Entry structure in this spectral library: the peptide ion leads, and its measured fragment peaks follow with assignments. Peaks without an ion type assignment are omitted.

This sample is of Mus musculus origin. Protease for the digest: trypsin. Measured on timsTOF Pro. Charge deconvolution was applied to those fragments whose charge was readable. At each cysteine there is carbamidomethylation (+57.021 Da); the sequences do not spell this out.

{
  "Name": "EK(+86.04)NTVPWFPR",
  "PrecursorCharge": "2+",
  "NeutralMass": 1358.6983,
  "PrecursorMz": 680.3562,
  "mz": [272.1706,326.1682,419.2440,458.2259,541.2593,559.2728,640.3270,658.3423,702.3731,902.4897,903.4997,941.4702,998.5115,1016.5300,1071.5175,1230.6667,1359.7050],
  "intensity": [68,34,28,62,127,71,181,143,999,22,23,20,18,140,19,55,699],
  "annotation": ["y(2)","b(2)-H2O","y(3)","b(3)","b(4)-H2O","b(4)","b(5)-H2O","b(5)","y(5)","y(7)","y(7) iso1","b(7)","y(8)-H2O","y(8)","b(8)-NH3","y(9)","precursor"]
}
Confidence: 90%

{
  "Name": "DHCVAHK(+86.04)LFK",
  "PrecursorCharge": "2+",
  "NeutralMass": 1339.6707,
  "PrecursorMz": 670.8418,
  "mz": [253.0921,413.1218,583.2314,621.3943,720.2880,758.4546,829.4907,928.5618,934.4161,1047.5029,1194.5702,1225.6476,1340.6759],
  "intensity": [14,24,13,18,13,14,50,26,12,40,26,68,999],
  "annotation": ["b(2)","b(3)","b(5)","y(4)","b(6)","y(5)","y(6)","y(7)","b(7)","b(8)","b(9)","y(9)","precursor"]
}
Confidence: 90%

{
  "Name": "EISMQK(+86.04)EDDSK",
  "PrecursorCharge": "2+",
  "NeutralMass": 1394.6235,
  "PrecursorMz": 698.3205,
  "mz": [215.1410,243.1349,312.1530,464.2019,474.2381,525.2276,533.7419,561.2737,571.2460,574.2354,589.2676,593.2433,633.7955,689.3144,785.3862,803.3864,807.3701,918.4084,932.4246,935.4365,1049.4424,1066.4812,1136.4989,1153.5024],
  "intensity": [28,68,55,170,57,86,69,41,34,43,87,315,57,239,65,90,530,38,26,642,23,166,88,999],
  "annotation": ["a(2)","b(2)","b(3)-H2O","y(4)","MQK(+86.04) internal","y(8)-NH3++","y(8)++","a(5)","b(5)-H2O","K(+86.04)EDD internal","b(5)","y(5)","y(10)++","precursor-H2O++","b(6)-H2O","b(6)","y(6)","y(7)-NH3","b(7)","y(7)","y(8)-NH3","y(8)","y(9)-NH3","y(9)"]
}
Confidence: 90%

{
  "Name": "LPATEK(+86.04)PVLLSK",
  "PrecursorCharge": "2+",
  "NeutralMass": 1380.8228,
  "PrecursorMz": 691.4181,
  "mz": [383.2270,586.3480,656.4338,726.4044,870.5553,922.5223,999.6086,1035.5944,1100.6488,1171.6976,1250.7281,1268.7445,1381.8276],
  "intensity": [15,13,63,30,23,10,11,21,24,29,34,205,999],
  "annotation": ["b(4)","y(10)++","y(6)","b(6)","y(7)","b(8)","y(8)","b(9)","y(9)","y(10)","y(11)-H2O","y(11)","precursor"]
}
Confidence: 90%

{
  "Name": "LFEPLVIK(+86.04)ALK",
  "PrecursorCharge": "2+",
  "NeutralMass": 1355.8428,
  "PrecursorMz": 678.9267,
  "mz": [233.1650,261.1577,362.2089,390.2033,545.3673,658.4493,670.4260,699.4091,708.4679,757.5170,812.4851,870.5985,967.6543,1026.6221,1078.6923,1096.6965,1243.7673,1356.8525],
  "intensity": [44,71,19,139,57,160,18,50,13,82,13,77,999,23,56,358,45,325],
  "annotation": ["a(2)","b(2)","a(3)","b(3)","y(4)","y(5)","precursor-NH3++","b(6)","PLVIK(+86.04)A internal","y(6)","b(7)","y(7)","y(8)","b(8)","y(9)-H2O","y(9)","y(10)","precursor"]
}
Confidence: 90%